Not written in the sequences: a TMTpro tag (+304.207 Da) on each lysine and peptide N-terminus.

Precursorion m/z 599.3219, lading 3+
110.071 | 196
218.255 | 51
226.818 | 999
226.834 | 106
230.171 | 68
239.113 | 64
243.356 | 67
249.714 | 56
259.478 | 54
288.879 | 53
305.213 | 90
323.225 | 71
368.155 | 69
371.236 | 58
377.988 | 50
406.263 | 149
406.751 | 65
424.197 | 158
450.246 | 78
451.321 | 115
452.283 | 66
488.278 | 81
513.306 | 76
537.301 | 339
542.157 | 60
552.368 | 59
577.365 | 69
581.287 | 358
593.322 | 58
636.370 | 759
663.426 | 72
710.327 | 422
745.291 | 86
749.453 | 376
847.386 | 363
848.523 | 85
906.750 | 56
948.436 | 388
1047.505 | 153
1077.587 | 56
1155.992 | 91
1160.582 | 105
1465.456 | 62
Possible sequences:
1. TMVIVTHEMGFAR: 99%
Modified residues: only the fixed ones; Molecular formula: C73[13C]7H131N19[15N]2O21S2; Error: -0.4 ppm; Matched intensity: 61%; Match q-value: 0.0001; From protein: Similar to amino acid ABC transporter, ATP-binding protein (glnQ, Q6MPM5); Protein's organism: Bdellovibrio bacteriovorus; Precursor neutral mass: 1794.944 Da
Peak labels:
- imm(H), 110.071
- int(TH), 239.113
- whole tag, 305.213
- int(THE), 368.155
- b1+, 406.263
- y7++, 424.197
- y4+, 450.246
- b2+, 537.301
- y5+, 581.287
- p-H2O+++, 593.322
- b3+, 636.370
- y6+, 710.327
- b4+, 749.453
- y7+, 847.386
- b5+, 848.523
- y8+, 948.436
- y9+, 1047.505
- y10+, 1160.582

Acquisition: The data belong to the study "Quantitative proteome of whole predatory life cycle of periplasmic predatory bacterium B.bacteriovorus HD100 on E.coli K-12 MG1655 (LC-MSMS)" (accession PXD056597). Species sampled: Bdellovibrio bacteriovorus HD100. Experimental condition: strain: HD100 and K-12 MG1655; material: cell pellet; genotype: wild type; medium: Ca/HEPES buffer. Proteins were subjected to digestion with trypsin. Run on Orbitrap Fusion Lumos.